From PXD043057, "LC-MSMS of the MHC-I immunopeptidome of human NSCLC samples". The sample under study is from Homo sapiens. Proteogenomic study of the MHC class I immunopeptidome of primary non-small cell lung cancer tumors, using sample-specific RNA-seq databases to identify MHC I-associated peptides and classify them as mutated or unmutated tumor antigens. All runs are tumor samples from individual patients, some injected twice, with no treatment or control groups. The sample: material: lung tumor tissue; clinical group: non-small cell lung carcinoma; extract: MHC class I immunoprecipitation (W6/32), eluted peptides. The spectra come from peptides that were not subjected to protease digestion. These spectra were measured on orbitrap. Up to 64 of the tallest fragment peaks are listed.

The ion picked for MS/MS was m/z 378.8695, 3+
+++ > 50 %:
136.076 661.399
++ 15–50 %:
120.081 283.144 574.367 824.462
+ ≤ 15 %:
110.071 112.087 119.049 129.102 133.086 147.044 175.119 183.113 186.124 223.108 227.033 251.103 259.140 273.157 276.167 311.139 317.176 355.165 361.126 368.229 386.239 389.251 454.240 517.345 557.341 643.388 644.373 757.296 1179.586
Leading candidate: YFYSGKITR
Estimated probability: 99%
Chemical formula: C54H79N13O14 | Error: -0.2 ppm | Share of listed intensity explained: 88% | Bond coverage: 7 of 8 | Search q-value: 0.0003 | From protein: TP53-binding protein 1 (TP53BP1, Q12888) | Protein positions: 1500-1508 | Residues the ladder does not order: Y1-F2
Assigned peaks: 136.076 imm Y, 661.399 y6, 120.081 imm F, 574.367 y5, 283.144 a2, 824.462 y7, 389.251 y3, 175.119 y1, 276.167 y2, 186.124 y3-H2O^2, 517.345 y4, 223.108 internal-YS-CO, 643.388 y6-H2O, 386.239 internal-SGKI, 644.373 y6-NH3, 557.341 y5-NH3, 311.139 b2, 259.140 y2-NH3, 273.157 internal-SGK, 251.103 internal-YS, 112.087 imm R-NH3